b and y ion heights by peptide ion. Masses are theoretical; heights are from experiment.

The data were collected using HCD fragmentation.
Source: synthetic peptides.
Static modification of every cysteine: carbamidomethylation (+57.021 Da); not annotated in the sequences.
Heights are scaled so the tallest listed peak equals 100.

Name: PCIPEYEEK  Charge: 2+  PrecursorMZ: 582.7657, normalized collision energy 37
147.11 94 y1
258.09 100 b2
276.16 12 y2
371.17 14 b3
405.20 9 y3
568.26 24 y4
597.27 3 b5
697.30 5 y5
794.36 59 y6
907.44 11 y7
1067.47 6 y8

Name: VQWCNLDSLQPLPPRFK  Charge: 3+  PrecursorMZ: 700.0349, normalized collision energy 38
147.11 10 y1
228.13 32 b2
294.18 2 y2
322.70 13 y5++
414.21 7 b3
450.28 5 y3
547.34 16 y4
548.34 2 y9++
574.24 3 b4
644.39 91 y5
688.29 5 b5
757.47 10 y6
801.37 2 b6
854.52 100 y7
982.58 10 y8
1003.43 2 b8
1095.67 3 y9
1182.70 5 y10
1297.73 7 y11

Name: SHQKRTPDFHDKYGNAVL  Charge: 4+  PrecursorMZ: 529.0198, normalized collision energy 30
132.10 46 y1
225.10 20 b2
231.17 8 y2
353.16 3 b3
369.70 2 b6++
412.21 2 b10+++
450.55 3 b11+++
475.74 40 b8++
547.60 3 b13+++
549.28 5 b9++
566.61 2 b14+++
582.30 3 y10++
604.62 11 b15+++
617.81 8 b10++
628.30 100 b16+++
675.32 14 b11++
739.37 4 b12++
849.41 3 b14++
879.46 5 y8
906.43 2 b15++
941.95 7 b16++
950.48 3 b8

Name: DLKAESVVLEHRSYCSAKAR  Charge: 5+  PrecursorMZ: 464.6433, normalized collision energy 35
175.12 18 y1
187.63 1 y3++
223.15 1 y4++
229.12 5 b2
246.16 5 y2
266.66 3 y5++
279.15 2 b5++
322.67 2 b6++
346.68 3 y6++
357.21 3 b3
366.85 1 y9+++
374.25 10 y3
412.54 36 y10+++
428.25 9 b4
445.29 8 y4
455.55 29 y11+++
471.73 3 y8++
493.25 100 y12+++
526.27 60 y13+++
532.32 17 y5
549.78 15 y9++
557.29 13 b5
559.29 5 y14+++
588.31 2 y15+++
611.33 2 b11++
618.31 80 y10++
625.64 2 b16+++
631.32 2 y16+++
644.33 30 b6
682.83 86 y11++
692.35 7 y6
739.37 45 y12++
743.39 7 b7
788.90 9 y13++
855.41 2 y7
881.95 2 y15++
942.45 3 y8

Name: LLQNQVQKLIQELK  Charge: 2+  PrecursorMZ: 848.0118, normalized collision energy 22
147.11 14 y1
260.20 39 y2
355.23 9 b3
389.24 15 y3
469.28 11 b4
517.30 41 y4
597.34 18 b5
630.38 14 y5
653.90 13 b11++
696.40 20 b6
718.42 100 b12++
734.93 78 y12++
743.47 26 y6
774.96 29 b13++
791.47 10 y13++
824.46 10 b7
871.56 16 y7
952.56 12 b8
999.62 20 y8
1065.64 16 b9
1098.69 29 y9
1178.73 39 b10
1435.83 32 b12

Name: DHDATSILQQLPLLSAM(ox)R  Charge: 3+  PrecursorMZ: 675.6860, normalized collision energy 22
253.09 1 b2
370.66 2 b7++
393.19 2 y3
402.23 31 y7++
427.21 11 b8++
439.16 1 b4
458.77 6 y8++
480.22 9 y4
491.24 13 b9++
522.80 2 y9++
540.20 2 b5
555.26 49 b10++
586.83 3 y10++
593.31 6 y5
611.81 31 b11++
627.24 1 b6
643.37 1 y11++
706.39 1 y6
716.88 4 b13++
740.32 13 b7
773.42 1 b14++
803.44 100 y7
853.41 13 b8
916.53 8 y8
981.46 6 b9
1044.59 7 y9
1109.52 16 b10
1172.65 1 y10
1222.61 12 b11

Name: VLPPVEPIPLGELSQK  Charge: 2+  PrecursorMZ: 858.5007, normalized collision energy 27
147.11 1 y1
213.16 2 b2
275.17 1 y2
310.21 1 b3
362.20 1 y3
407.27 1 b4
475.29 1 y4
635.38 2 b6
661.35 1 y6
703.90 2 y13++
752.42 100 y14++
808.97 1 y15++
871.49 3 y8
1081.63 4 y10
1210.67 1 y11
1406.79 2 y13
1503.84 2 y14

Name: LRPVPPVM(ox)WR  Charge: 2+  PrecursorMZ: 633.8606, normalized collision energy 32
175.12 27 y1
270.19 100 b2
282.19 6 b5++
330.71 6 b6++
361.20 6 y2
401.21 24 y6++
453.77 2 b8++
466.31 24 b4
499.27 4 y8++
577.32 6 y9++
704.35 4 y5
759.49 14 b7
801.41 29 y6
900.48 4 y7
906.52 11 b8
997.53 76 y8
1092.60 3 b9

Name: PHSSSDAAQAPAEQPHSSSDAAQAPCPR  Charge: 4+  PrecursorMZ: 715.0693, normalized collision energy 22
235.12 2 b2
265.13 11 y4++
272.17 1 y2
300.65 4 y5++
341.64 4 b7++
364.68 4 y6++
377.16 13 b8++
400.20 2 y7++
441.19 57 b9++
476.71 59 b10++
525.24 3 b11++
529.26 38 y4
560.75 3 b12++
600.29 14 y5
611.24 2 b6
625.28 3 b13++
635.96 37 y18+++
659.63 9 y19+++
663.28 2 b20+++
682.28 9 b7
686.96 6 b21+++
689.31 8 b14++
702.32 4 y20+++
710.64 3 b22+++
728.35 8 y6
740.83 3 y14++
753.32 22 b8
753.33 22 b23+++
777.01 11 b24+++
799.39 4 y7
869.38 3 y16++
881.37 12 b9
904.90 4 y17++
952.41 22 b10
953.43 100 y18++
988.95 16 y19++
994.42 2 b20++
1029.94 7 b21++
1052.98 2 y20++
1065.46 8 b22++
1129.49 2 b23++
1165.01 3 b24++